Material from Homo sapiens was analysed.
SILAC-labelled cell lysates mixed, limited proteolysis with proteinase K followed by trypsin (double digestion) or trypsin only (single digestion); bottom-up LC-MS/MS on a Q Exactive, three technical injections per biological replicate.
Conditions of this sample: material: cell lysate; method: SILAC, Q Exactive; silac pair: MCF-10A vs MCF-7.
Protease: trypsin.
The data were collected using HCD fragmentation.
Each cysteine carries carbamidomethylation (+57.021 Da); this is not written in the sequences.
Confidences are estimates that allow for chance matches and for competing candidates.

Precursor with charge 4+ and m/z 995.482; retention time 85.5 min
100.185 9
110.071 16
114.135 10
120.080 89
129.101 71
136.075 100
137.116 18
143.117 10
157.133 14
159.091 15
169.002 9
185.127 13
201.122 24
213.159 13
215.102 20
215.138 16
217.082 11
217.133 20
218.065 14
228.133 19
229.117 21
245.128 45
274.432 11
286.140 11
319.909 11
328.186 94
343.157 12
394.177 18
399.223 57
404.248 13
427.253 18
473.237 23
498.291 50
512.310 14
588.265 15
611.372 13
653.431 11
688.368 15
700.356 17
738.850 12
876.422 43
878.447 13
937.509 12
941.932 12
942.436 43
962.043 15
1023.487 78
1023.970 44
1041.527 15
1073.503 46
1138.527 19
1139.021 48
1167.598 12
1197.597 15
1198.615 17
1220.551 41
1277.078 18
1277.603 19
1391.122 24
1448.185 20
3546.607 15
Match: VDIVAINDPFIDLNYMVYMFQ[Deamidated]YDSTHGKFHGTVK 75%; else VDIVAINDPFIDLNYMVYMFQYDSTHGKFHGTVK picked at isotope +1 10%; else anything else 15%
The 1 Da shift has two readings: isotope or deamidation.
Source protein: Glyceraldehyde-3-phosphate dehydrogenase (GAPDH, P04406); Residues: 28-61
Peaks accounted for (first sequence):
136.075: Y immonium
328.186: b3
120.080: F immonium
129.101: y1-H2O
399.223: internal DIVA
498.291: b5
1139.021: y19²⁺
1073.503: y18²⁺
245.128: internal PF
1023.970: y17²⁺
942.436: y16²⁺
1220.551: y20²⁺
201.122: internal TV
473.237: internal DPFI
229.117: internal DI
217.133: internal PF-CO
215.102: b2
1448.185: y24²⁺
228.133: internal IN
427.253: b4
394.177: internal YMV
1198.615: y11
110.071: H immonium
688.368: y6
157.133: internal AI-CO
404.248: y4
611.372: b6
213.159: internal IV
185.127: internal AI
343.157: internal IND